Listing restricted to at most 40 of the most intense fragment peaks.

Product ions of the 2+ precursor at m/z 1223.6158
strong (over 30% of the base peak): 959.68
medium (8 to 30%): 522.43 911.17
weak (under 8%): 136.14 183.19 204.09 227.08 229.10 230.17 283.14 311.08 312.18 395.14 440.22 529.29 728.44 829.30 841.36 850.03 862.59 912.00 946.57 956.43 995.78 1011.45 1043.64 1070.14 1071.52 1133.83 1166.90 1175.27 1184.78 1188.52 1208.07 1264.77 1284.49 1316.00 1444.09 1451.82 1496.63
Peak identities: y(3) 395.14; y(6) 728.44; y(7) 841.36; y(8) 956.43; y(9) 1071.52; y(10) 1184.78; y(16)^2 862.59; y(17)^2 911.17; y(18)^2 959.68; b(2) 229.10; b(5) 529.29; b(3)-H2O 312.18; b(4)-H2O 440.22; b(10)-H2O 946.57; b(12)-NH3 1188.52; Imm-Y 136.14
Match: DLTQAPPPSGLQGLDDIGYIGYR, probability 90%
Elemental formula: C109H168N28O36
Explained intensity: 61%
Bonds covered: 10 of 22
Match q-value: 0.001
Stretches of unproven order: D1-L2, T3-A5, P8-G13, G18-I20, G21-R23

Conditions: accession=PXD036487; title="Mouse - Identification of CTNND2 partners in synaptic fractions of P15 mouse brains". This one is from Mus musculus. The sample: strain: Swiss; material: brain synaptic membrane fraction; time: postnatal day 15. The peptides come from proteins digested with trypsin. Fragmentation by HCD; spectra measured on Orbitrap Fusion. Fragments were measured at unit resolution, so match them within 0.5 m/z.